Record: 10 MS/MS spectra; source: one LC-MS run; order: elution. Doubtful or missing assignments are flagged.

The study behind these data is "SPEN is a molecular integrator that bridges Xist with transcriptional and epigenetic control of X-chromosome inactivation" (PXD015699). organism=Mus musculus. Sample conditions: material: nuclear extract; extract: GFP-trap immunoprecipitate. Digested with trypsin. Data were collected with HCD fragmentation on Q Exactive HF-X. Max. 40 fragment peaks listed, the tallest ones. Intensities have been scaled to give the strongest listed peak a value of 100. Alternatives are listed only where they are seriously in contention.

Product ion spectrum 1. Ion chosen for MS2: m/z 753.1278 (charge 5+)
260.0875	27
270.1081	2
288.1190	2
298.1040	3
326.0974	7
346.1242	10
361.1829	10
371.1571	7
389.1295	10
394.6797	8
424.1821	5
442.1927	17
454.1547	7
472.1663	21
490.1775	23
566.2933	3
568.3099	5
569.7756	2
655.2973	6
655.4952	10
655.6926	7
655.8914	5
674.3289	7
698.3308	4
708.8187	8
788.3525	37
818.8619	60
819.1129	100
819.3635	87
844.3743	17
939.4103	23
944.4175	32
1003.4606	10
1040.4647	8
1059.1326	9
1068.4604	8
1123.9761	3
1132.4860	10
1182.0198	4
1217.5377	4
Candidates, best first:
1. SGDETPGSEAPGDKAVEEQGDDQDSEKSKPAGSDGER 0.90
Modifications: none | Mass error: -0.8 ppm | Matched intensity: 46% | Backbone bonds with an ion: 13 of 36 | Source protein: Heterogeneous nuclear ribonucleoprotein U-like protein 2 (Hnrnpul2, Q00PI9)
Labelled peaks:
260.0875	27	b3
270.1081	2	internal PGD
288.1190	2	internal SEA
298.1040	3	n/a
326.0974	7	n/a
346.1242	10	internal DET
361.1829	10	y3
371.1571	7	internal PGSE
389.1295	10	b4
394.6797	8	y8++
424.1821	5	n/a
442.1927	17	internal PGSEA
454.1547	7	n/a
472.1663	21	b5-H2O
490.1775	23	b5
566.2933	3	y11++
568.3099	5	internal PGDKAV
569.7756	2	n/a
655.2973	6	n/a
655.4952	10	n/a
655.6926	7	n/a
655.8914	5	n/a
674.3289	7	y13++
698.3308	4	n/a
708.8187	8	n/a
788.3525	37	y8
818.8619	60	n/a
819.1129	100	n/a
819.3635	87	n/a
844.3743	17	y16-H2O++
939.4103	23	y18++
944.4175	32	y27+++
1003.4606	10	n/a
1040.4647	8	n/a
1059.1326	9	y31+++
1068.4604	8	n/a
1123.9761	3	y21-NH3++
1132.4860	10	y21++
1182.0198	4	y22++
1217.5377	4	y23++

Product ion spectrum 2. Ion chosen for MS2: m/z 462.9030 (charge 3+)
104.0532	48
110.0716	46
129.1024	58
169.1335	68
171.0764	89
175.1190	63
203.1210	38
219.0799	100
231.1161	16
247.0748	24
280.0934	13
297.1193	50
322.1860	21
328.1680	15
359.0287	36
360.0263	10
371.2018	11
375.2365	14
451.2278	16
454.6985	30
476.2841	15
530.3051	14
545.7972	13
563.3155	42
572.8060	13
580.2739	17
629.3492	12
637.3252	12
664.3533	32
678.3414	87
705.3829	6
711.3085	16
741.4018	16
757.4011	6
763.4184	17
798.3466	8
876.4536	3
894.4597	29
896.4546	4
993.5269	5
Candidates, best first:
1. (-17.03)-QGQPVMVSGVHHK 0.90
Modifications: cyclisation to pyroglutamate on the N-terminus | Mass error: -0.2 ppm | Matched intensity: 29% | Backbone bonds with an ion: 5 of 12 | Source protein: Lysine-specific demethylase 3A (Kdm3a, Q6PCM1)
Labelled peaks:
104.0532	48	imm M
110.0716	46	imm H
129.1024	58	y1-H2O
169.1335	68	n/a
171.0764	89	n/a
175.1190	63	n/a
203.1210	38	n/a
219.0799	100	n/a
231.1161	16	n/a
247.0748	24	n/a
280.0934	13	b3-NH3
297.1193	50	b3
322.1860	21	n/a
328.1680	15	internal PVM
359.0287	36	n/a
360.0263	10	n/a
371.2018	11	n/a
375.2365	14	n/a
451.2278	16	n/a
454.6985	30	n/a
476.2841	15	n/a
530.3051	14	n/a
545.7972	13	y10++
563.3155	42	n/a
572.8060	13	n/a
580.2739	17	n/a
629.3492	12	n/a
637.3252	12	n/a
664.3533	32	y6
678.3414	87	n/a
705.3829	6	n/a
711.3085	16	n/a
741.4018	16	n/a
757.4011	6	n/a
763.4184	17	y7
798.3466	8	n/a
876.4536	3	y8-H2O
894.4597	29	y8
896.4546	4	n/a
993.5269	5	y9
Looks chimeric with: DMDSTLSR (2+, m/z 462.71): y1 (175.1190) | b2 (247.0748) | y3 (375.2365) | y4 (476.2841) | y5 (563.3155) | y6 (678.3414)

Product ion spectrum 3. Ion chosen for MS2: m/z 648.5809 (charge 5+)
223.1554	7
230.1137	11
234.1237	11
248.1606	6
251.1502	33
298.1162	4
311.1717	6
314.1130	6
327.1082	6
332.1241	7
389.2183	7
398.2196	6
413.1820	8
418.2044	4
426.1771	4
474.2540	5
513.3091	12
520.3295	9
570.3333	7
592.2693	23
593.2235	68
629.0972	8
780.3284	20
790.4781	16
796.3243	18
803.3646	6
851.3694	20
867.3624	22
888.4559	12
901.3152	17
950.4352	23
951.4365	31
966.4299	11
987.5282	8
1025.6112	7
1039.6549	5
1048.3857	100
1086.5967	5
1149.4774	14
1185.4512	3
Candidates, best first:
1. TQKPPQKPAPTVVSVTPTVKDPLVKKPETK 0.60
Labelled peaks:
223.1554	7	n/a
230.1137	11	b2
234.1237	11	n/a
248.1606	6	y2
251.1502	33	n/a
298.1162	4	n/a
311.1717	6	n/a
314.1130	6	n/a
327.1082	6	n/a
332.1241	7	n/a
389.2183	7	n/a
398.2196	6	n/a
413.1820	8	n/a
418.2044	4	n/a
426.1771	4	n/a
474.2540	5	y4
513.3091	12	n/a
520.3295	9	y9++
570.3333	7	n/a
592.2693	23	n/a
593.2235	68	n/a
629.0972	8	n/a
780.3284	20	n/a
790.4781	16	y14++
796.3243	18	n/a
803.3646	6	n/a
851.3694	20	n/a
867.3624	22	n/a
888.4559	12	n/a
901.3152	17	n/a
950.4352	23	n/a
951.4365	31	n/a
966.4299	11	n/a
987.5282	8	n/a
1025.6112	7	n/a
1039.6549	5	y9
1048.3857	100	n/a
1086.5967	5	n/a
1149.4774	14	n/a
1185.4512	3	n/a

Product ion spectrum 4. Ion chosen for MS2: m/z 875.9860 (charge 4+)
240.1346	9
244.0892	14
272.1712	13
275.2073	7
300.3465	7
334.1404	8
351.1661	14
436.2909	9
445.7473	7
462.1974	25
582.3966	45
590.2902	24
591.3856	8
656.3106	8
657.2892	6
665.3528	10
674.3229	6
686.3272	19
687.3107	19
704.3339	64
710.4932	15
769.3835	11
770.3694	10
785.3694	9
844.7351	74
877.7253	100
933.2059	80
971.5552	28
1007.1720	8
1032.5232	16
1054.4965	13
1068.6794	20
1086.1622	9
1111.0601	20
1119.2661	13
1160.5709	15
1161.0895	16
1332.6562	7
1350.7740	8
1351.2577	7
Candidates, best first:
1. FADQKNPPNQSSNERPPSLLVIETKKPPLKK 0.90
Modifications: none | Mass error: -0.1 ppm | Matched intensity: 50% | Backbone bonds with an ion: 12 of 30 | Source protein: U2 snRNP-associated SURP motif-containing protein (U2surp, Q6NV83)
Labelled peaks:
240.1346	9	n/a
244.0892	14	n/a
272.1712	13	n/a
275.2073	7	y2
300.3465	7	n/a
334.1404	8	b3
351.1661	14	n/a
436.2909	9	internal KPPL
445.7473	7	n/a
462.1974	25	b4
582.3966	45	y5
590.2902	24	b5
591.3856	8	y10++
656.3106	8	n/a
657.2892	6	n/a
665.3528	10	n/a
674.3229	6	n/a
686.3272	19	b6-H2O
687.3107	19	b6-NH3
704.3339	64	b6
710.4932	15	y6
769.3835	11	n/a
770.3694	10	n/a
785.3694	9	n/a
844.7351	74	n/a
877.7253	100	n/a
933.2059	80	y25+++
971.5552	28	n/a
1007.1720	8	n/a
1032.5232	16	n/a
1054.4965	13	b19++
1068.6794	20	y9
1086.1622	9	n/a
1111.0601	20	b20++
1119.2661	13	n/a
1160.5709	15	b21++
1161.0895	16	n/a
1332.6562	7	n/a
1350.7740	8	y24++
1351.2577	7	n/a

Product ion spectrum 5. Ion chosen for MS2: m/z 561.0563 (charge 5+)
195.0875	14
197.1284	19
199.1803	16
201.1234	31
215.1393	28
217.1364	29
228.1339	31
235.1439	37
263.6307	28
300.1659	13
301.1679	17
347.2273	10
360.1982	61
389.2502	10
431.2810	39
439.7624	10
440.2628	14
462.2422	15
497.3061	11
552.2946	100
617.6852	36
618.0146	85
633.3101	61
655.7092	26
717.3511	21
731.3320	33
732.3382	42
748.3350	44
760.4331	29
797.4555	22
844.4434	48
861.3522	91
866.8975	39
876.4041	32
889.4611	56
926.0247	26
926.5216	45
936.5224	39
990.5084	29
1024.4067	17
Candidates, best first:
1. HGPPHAMETAPHLGSETMATDSWGQR 0.60
Labelled peaks:
195.0875	14	b2
197.1284	19	n/a
199.1803	16	n/a
201.1234	31	n/a
215.1393	28	n/a
217.1364	29	n/a
228.1339	31	n/a
235.1439	37	n/a
263.6307	28	b5++
300.1659	13	n/a
301.1679	17	n/a
347.2273	10	n/a
360.1982	61	y3
389.2502	10	n/a
431.2810	39	n/a
439.7624	10	n/a
440.2628	14	n/a
462.2422	15	n/a
497.3061	11	n/a
552.2946	100	n/a
617.6852	36	n/a
618.0146	85	n/a
633.3101	61	y5
655.7092	26	n/a
717.3511	21	n/a
731.3320	33	n/a
732.3382	42	n/a
748.3350	44	y6
760.4331	29	n/a
797.4555	22	n/a
844.4434	48	n/a
861.3522	91	n/a
866.8975	39	b17-H2O++
876.4041	32	n/a
889.4611	56	n/a
926.0247	26	n/a
926.5216	45	n/a
936.5224	39	n/a
990.5084	29	n/a
1024.4067	17	n/a

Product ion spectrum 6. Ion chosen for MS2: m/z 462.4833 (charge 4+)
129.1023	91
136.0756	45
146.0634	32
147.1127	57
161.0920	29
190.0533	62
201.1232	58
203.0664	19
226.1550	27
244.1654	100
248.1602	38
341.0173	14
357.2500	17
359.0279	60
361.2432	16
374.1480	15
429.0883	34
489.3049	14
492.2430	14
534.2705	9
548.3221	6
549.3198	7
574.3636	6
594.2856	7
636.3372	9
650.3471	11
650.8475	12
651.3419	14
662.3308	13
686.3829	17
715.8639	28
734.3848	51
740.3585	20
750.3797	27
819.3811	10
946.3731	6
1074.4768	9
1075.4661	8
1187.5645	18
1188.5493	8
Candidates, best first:
1. TSDLMDRNNEWKLPK 0.90
Modifications: none | Mass error: -0.1 ppm | Matched intensity: 36% | Backbone bonds with an ion: 5 of 14
Labelled peaks:
129.1023	91	y1-H2O
136.0756	45	n/a
146.0634	32	n/a
147.1127	57	y1
161.0920	29	a2
190.0533	62	n/a
201.1232	58	n/a
203.0664	19	n/a
226.1550	27	y2-H2O
244.1654	100	y2
248.1602	38	n/a
341.0173	14	n/a
357.2500	17	y3
359.0279	60	n/a
361.2432	16	n/a
374.1480	15	n/a
429.0883	34	n/a
489.3049	14	n/a
492.2430	14	n/a
534.2705	9	n/a
548.3221	6	n/a
549.3198	7	n/a
574.3636	6	n/a
594.2856	7	n/a
636.3372	9	n/a
650.3471	11	y10++
650.8475	12	y10++ M+1
651.3419	14	n/a
662.3308	13	n/a
686.3829	17	n/a
715.8639	28	y11++
734.3848	51	n/a
740.3585	20	n/a
750.3797	27	n/a
819.3811	10	n/a
946.3731	6	n/a
1074.4768	9	n/a
1075.4661	8	n/a
1187.5645	18	n/a
1188.5493	8	n/a

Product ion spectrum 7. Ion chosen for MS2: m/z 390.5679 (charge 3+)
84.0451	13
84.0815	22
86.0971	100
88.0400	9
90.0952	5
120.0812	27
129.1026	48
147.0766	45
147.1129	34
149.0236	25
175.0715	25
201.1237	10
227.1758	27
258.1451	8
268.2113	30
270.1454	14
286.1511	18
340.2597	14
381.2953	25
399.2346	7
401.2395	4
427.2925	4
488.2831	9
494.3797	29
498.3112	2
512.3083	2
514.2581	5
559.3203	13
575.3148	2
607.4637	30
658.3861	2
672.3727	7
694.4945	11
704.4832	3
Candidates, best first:
1. LSTPLVAVGNAK 0.90
Modifications: none | Mass error: +0.3 ppm | Matched intensity: 38% | Backbone bonds with an ion: 5 of 11 | Source protein: CLIP-associating protein 2 (Clasp2, Q8BRT1)
Labelled peaks:
84.0451	13	n/a
84.0815	22	imm K-NH3
86.0971	100	imm L/I
88.0400	9	n/a
90.0952	5	n/a
120.0812	27	n/a
129.1026	48	y1-H2O
147.0766	45	n/a
147.1129	34	y1
149.0236	25	n/a
175.0715	25	n/a
201.1237	10	b2
227.1758	27	n/a
258.1451	8	n/a
268.2113	30	n/a
270.1454	14	n/a
286.1511	18	n/a
340.2597	14	n/a
381.2953	25	n/a
399.2346	7	n/a
401.2395	4	n/a
427.2925	4	n/a
488.2831	9	y5
494.3797	29	n/a
498.3112	2	n/a
512.3083	2	b5
514.2581	5	n/a
559.3203	13	y6
575.3148	2	n/a
607.4637	30	n/a
658.3861	2	y7
672.3727	7	n/a
694.4945	11	n/a
704.4832	3	n/a

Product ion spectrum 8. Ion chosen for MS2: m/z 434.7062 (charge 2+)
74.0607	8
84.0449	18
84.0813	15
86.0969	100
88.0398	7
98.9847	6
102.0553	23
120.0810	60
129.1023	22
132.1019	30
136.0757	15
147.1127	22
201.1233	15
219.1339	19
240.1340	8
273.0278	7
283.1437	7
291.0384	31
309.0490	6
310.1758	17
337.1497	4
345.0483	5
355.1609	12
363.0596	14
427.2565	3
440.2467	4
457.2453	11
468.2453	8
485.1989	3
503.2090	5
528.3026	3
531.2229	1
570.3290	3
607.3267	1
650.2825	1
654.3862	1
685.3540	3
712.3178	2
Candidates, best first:
1. TSEGQFSL 0.90
Modifications: none | Mass error: +0.5 ppm | Matched intensity: 54% | Backbone bonds with an ion: 3 of 7 | Source protein: Zinc finger protein 740 (Znf740, Q6NZQ6)
Labelled peaks:
74.0607	8	a1
84.0449	18	imm E-H2O
84.0813	15	n/a
86.0969	100	imm L/I
88.0398	7	n/a
98.9847	6	n/a
102.0553	23	imm E
120.0810	60	imm F
129.1023	22	n/a
132.1019	30	y1
136.0757	15	n/a
147.1127	22	n/a
201.1233	15	y2-H2O
219.1339	19	y2
240.1340	8	n/a
273.0278	7	n/a
283.1437	7	n/a
291.0384	31	n/a
309.0490	6	n/a
310.1758	17	n/a
337.1497	4	n/a
345.0483	5	n/a
355.1609	12	n/a
363.0596	14	n/a
427.2565	3	n/a
440.2467	4	n/a
457.2453	11	n/a
468.2453	8	n/a
485.1989	3	b5-H2O
503.2090	5	b5
528.3026	3	n/a
531.2229	1	n/a
570.3290	3	n/a
607.3267	1	n/a
650.2825	1	b6
654.3862	1	n/a
685.3540	3	n/a
712.3178	2	n/a

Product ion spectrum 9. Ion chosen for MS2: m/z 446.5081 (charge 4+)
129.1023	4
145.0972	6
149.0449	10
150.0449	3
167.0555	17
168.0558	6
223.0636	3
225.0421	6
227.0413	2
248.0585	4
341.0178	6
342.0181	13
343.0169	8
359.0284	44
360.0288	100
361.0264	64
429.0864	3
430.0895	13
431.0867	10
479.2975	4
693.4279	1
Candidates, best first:
1. TASPLEHILQTLFGKK 0.60
Labelled peaks:
129.1023	4	y1-H2O
145.0972	6	a2
149.0449	10	n/a
150.0449	3	n/a
167.0555	17	n/a
168.0558	6	n/a
223.0636	3	n/a
225.0421	6	n/a
227.0413	2	n/a
248.0585	4	n/a
341.0178	6	n/a
342.0181	13	n/a
343.0169	8	n/a
359.0284	44	n/a
360.0288	100	n/a
361.0264	64	n/a
429.0864	3	n/a
430.0895	13	n/a
431.0867	10	n/a
479.2975	4	y4
693.4279	1	y6

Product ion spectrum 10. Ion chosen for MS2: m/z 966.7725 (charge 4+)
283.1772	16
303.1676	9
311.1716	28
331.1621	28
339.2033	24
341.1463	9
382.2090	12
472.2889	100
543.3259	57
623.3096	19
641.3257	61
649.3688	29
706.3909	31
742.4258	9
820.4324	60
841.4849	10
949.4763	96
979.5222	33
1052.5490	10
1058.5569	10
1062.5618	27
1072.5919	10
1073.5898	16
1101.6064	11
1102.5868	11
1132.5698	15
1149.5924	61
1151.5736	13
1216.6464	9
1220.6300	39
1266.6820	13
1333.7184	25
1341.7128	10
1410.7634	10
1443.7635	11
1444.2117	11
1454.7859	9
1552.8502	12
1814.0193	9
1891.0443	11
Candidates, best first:
1. TSAAPGGVPLQPQDLEFTKLPNGLVIASLENYAPLSR 0.90
Modifications: none | Mass error: +3.6 ppm | Matched intensity: 75% | Backbone bonds with an ion: 13 of 36 | Source protein: Cytochrome b-c1 complex subunit 2, mitochondrial (Uqcrc2, Q9DB77)
Labelled peaks:
283.1772	16	n/a
303.1676	9	a4
311.1716	28	internal PGGV
331.1621	28	b4
339.2033	24	internal PLQ
341.1463	9	internal PQD
382.2090	12	internal LPNG
472.2889	100	y4
543.3259	57	y5
623.3096	19	n/a
641.3257	61	b8
649.3688	29	n/a
706.3909	31	y6
742.4258	9	n/a
820.4324	60	y7
841.4849	10	n/a
949.4763	96	y8
979.5222	33	b11
1052.5490	10	n/a
1058.5569	10	b12-H2O
1062.5618	27	y9
1072.5919	10	n/a
1073.5898	16	n/a
1101.6064	11	n/a
1102.5868	11	n/a
1132.5698	15	y10-NH3
1149.5924	61	y10
1151.5736	13	n/a
1216.6464	9	b24++
1220.6300	39	y11
1266.6820	13	n/a
1333.7184	25	y12
1341.7128	10	n/a
1410.7634	10	n/a
1443.7635	11	n/a
1444.2117	11	n/a
1454.7859	9	n/a
1552.8502	12	n/a
1814.0193	9	n/a
1891.0443	11	n/a